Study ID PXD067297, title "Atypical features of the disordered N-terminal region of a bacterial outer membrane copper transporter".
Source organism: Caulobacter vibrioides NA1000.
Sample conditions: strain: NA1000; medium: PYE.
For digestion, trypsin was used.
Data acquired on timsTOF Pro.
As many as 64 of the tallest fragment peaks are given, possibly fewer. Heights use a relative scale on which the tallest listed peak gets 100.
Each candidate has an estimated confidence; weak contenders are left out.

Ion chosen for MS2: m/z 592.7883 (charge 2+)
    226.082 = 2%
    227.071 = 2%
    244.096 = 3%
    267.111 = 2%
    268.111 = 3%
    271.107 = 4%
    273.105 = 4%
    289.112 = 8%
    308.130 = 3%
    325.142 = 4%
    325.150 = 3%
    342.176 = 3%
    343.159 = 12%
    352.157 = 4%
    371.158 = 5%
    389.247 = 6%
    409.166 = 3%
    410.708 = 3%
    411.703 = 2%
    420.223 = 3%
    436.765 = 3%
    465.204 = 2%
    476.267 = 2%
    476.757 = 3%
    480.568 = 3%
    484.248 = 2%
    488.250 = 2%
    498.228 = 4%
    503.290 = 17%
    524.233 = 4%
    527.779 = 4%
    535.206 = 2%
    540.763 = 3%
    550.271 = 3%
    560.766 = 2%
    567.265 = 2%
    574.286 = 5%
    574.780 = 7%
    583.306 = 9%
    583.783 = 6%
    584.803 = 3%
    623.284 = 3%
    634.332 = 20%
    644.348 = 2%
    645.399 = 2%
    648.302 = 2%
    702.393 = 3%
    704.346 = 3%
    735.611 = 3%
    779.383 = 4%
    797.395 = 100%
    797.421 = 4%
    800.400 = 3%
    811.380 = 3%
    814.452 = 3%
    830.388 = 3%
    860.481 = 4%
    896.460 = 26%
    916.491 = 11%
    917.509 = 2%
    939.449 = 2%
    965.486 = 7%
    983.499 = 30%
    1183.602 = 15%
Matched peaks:
  389.25 y(3)
  503.29 y(4)
  634.33 y(5)
  797.40 y(6)
  896.46 y(7)
  983.50 y(8)
  289.11 b(3)
  779.38 y(6)-18
  965.49 y(8)-18
  540.76 y(9)-17^2
  271.11 b(3)-18
  371.16 b(4)-17
  583.78 precursor-18^2
Proposed sequence: SNSVYMNTLR
Conf.: secure
Monoisotopic mass: 1183.5656 Da | Mass error: -3.0 ppm | Cleavages seen: 6 of 9 | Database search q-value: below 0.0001 | Organism: Caulobacter vibrioides | Cleavage: one end was not made by the enzyme | Order not shown by the fragments: S1-N2, T8-R10